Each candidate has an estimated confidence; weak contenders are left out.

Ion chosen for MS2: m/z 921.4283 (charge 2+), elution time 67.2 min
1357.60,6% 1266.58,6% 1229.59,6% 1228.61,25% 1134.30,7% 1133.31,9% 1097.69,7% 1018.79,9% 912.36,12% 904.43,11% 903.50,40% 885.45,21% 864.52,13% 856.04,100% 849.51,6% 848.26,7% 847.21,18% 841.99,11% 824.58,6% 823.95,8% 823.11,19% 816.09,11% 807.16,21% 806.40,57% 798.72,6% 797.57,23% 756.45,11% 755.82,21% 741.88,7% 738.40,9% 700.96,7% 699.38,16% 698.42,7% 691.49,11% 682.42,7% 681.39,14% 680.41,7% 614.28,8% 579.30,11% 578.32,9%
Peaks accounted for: 1228.61 = y10, 1357.60 = y11 +E, 816.09 = y13²⁺ +C(+57.02)L, 864.52 = y14²⁺ +P, 614.28 = b5, 1266.58 = b10, 741.88 = b12²⁺ +DT, 806.40 = b13²⁺ +E, 856.04 = b14²⁺ +V, 691.49 = y6 or b11²⁺, 912.36 = precursor-H2O²⁺, 1229.59 = y10 isotope
Proposed peptide: NPC(+57.02)LEPHRFN(+0.98)DTEVL
Assignment confidence: 90%
Modified residues: carbamidomethylation on C3 and deamidation on N10 | Formula: C79H120N22O27S | Precursor error: +0.4 ppm | Cleavages seen: 8 of 14 | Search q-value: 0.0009 | Protein match: Biotinidase (BTD, P43251) | Location: 141-155 | Protein's organism: Homo sapiens | Measured neutral mass: 1840.842 Da | Order not shown by the fragments: C3-L4, P6-N10, D11-T12

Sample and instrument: The sample originates from Homo sapiens. The sample: method: Orbitrap Fusion Lumos, chymotrypsin digest, CID. Proteolysis: chymotrypsin. The spectra were recorded with CID fragmentation. Low-resolution MS/MS; allow 0.5 m/z on fragment masses.